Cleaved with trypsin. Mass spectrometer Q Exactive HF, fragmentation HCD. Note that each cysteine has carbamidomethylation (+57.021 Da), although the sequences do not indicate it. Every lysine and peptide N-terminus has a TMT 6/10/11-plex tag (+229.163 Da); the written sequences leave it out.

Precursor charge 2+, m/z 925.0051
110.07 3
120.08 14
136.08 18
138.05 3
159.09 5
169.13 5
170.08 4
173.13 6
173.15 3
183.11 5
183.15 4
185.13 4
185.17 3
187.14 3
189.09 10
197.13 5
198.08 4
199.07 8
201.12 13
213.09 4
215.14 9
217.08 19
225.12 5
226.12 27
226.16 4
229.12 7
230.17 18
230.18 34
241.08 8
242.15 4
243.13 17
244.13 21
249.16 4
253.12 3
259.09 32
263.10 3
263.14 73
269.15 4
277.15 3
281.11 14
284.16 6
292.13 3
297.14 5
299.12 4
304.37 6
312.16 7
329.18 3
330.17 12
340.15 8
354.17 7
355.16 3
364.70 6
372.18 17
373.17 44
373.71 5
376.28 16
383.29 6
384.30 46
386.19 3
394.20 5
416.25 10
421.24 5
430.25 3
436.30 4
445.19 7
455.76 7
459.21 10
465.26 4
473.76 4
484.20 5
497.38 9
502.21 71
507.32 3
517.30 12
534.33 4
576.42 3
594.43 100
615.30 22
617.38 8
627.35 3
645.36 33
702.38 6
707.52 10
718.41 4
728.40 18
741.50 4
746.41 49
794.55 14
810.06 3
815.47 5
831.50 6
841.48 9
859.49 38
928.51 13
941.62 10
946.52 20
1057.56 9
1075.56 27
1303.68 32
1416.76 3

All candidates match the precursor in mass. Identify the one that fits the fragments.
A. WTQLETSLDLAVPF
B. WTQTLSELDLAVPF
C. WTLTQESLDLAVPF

Pick B, WTQTLSELDLAVPF.

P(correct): 99%
Peak identities:
| m/z | ion |
|---|---|
| 263.14 | y(2) |
| 416.25 | b(1) |
| 517.30 | b(2) |
| 645.36 | b(3) |
| 746.41 | b(4) |
| 859.49 | b(5) |
| 946.52 | b(6) |
| 1075.56 | b(7) |
| 1303.68 | b(9) |
| 1416.76 | b(10) |
| 627.35 | b(3)-H2O |
| 728.40 | b(4)-H2O |
| 841.48 | b(5)-H2O |
| 928.51 | b(6)-H2O |
| 1057.56 | b(7)-H2O |
| 718.41 | a(4) |
| 831.50 | a(5) |
| 312.16 | internal LSE-H2O |
| 330.17 | internal LSE |
| 445.19 | internal SELD |
| 120.08 | immonium F |
| 159.09 | immonium W |
| 230.17 | tag ion |